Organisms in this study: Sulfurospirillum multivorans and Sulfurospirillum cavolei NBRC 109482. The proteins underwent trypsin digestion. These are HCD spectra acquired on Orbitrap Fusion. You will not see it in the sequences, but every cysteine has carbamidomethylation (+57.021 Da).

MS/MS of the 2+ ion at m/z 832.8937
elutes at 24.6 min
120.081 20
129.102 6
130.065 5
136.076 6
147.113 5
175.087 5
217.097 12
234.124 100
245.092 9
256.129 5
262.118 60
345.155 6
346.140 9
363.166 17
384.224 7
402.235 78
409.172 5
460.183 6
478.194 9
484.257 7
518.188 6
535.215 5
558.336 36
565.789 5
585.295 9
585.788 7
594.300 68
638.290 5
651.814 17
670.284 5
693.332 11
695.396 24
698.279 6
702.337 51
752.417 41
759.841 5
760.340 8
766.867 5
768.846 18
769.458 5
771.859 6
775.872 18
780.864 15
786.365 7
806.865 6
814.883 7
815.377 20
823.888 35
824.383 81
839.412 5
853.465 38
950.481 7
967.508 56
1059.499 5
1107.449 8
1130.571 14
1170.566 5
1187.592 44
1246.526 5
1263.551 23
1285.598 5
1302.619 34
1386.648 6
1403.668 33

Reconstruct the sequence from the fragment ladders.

Precursor: m/z 832.8937; charge: 2+; neutral mass: 1663.773 Da.

y ions, from the C-terminus, starting at water plus a proton (19.018):
y1 147.113: +128.095 = K
y? 402.235: +255.122 = an unresolved gap
y? 558.336: +156.101 = R
y? 695.396: +137.060 = H
y? 752.417: +57.021 = G
y? 853.465: +101.048 = T
y? 967.508: +114.043 = N
y? 1130.571: +163.063 = Y
y? 1187.592: +57.021 = G
y? 1302.619: +115.027 = D
y? 1403.668: +101.049 = T
Interval from the last y ion to the full peptide (MH+): 261.11 = a gap consistent with F + N

Reading from the N-terminal end, the b series starts at a proton (1.007):
b2 262.118: +261.111 = a gap consistent with F + N
b3 363.166: +101.048 = T
b4 478.194: +115.028 = D
b5 535.215: +57.021 = G
b6 698.279: +163.064 = Y
b? 1107.449: +409.170 = an unresolved gap
b? 1263.551: +156.102 = R

From these steps alone: [gap 261.111]TDGYNTGHR[gap 255.122]K.

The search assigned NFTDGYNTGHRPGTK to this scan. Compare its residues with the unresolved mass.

Gap 261.111 -> NF (261.111)
Gap 255.122 -> PGT (255.122)
Peptide mass: 1663.770 Da (calculated).

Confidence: 99%
Annotated peaks: y1 147.113, y4 402.235, y5 558.336, y6 695.396, y7 752.417, y8 853.465, y9 967.508, y9++ 484.257, y10 1130.571, y10++ 565.789, y11 1187.592, y11++ 594.300, y12 1302.619, y12++ 651.814, y13 1403.668, y13++ 702.337, y14++ 775.872, b2 262.118, b3 363.166, b4 478.194, b5 535.215, b6 698.279, b10 1107.449, b11 1263.551, b14++ 759.841, y1-H2O 129.102, y4-H2O 384.224, y9-NH3 950.481, y11-NH3 1170.566, y11-H2O++ 585.295, y11-NH3++ 585.788, y12-NH3 1285.598, y13-NH3 1386.648, y13-H2O++ 693.332, y14-H2O++ 766.867, b2-NH3 245.092, b3-H2O 345.155, b3-NH3 346.140, b4-H2O 460.183, b5-NH3 518.188, b11-NH3 1246.526, a2 234.124, a6 670.284, precursor-H2O++ 823.888, precursor-NH3++ 824.383, internal-PGT 256.129, imm F 120.081, imm Y 136.076, b14++ 13C 760.340